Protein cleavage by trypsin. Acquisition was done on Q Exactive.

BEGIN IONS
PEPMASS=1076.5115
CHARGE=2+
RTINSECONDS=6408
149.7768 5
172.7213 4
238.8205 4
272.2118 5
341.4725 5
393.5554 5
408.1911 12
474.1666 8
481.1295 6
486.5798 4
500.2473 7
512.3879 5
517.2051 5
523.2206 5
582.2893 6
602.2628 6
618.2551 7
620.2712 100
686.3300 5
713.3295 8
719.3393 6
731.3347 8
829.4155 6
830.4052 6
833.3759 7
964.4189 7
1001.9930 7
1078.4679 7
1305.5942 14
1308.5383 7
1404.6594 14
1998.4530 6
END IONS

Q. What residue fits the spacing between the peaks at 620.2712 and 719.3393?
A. Measured gap 99.0681 versus residue mass 99.0684: a match to valine (V).

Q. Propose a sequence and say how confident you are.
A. TFGNTNLVNLNMNVPDTC[Carbamidomethyl]K 99%

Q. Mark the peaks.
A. 408.1911 y3; 523.2206 y4; 620.2712 y5; 719.3393 y6; 833.3759 y7; 964.4189 y8; 1078.4679 y9; 1305.5942 y11; 1404.6594 y12; 602.2628 y5-H2O; 618.2551 b6-NH3; 731.3347 b7-NH3; 829.4155 b8-H2O; 830.4052 b8-NH3; 474.1666 internal PDTC[Carbamidomethyl]

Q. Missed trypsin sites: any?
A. None present.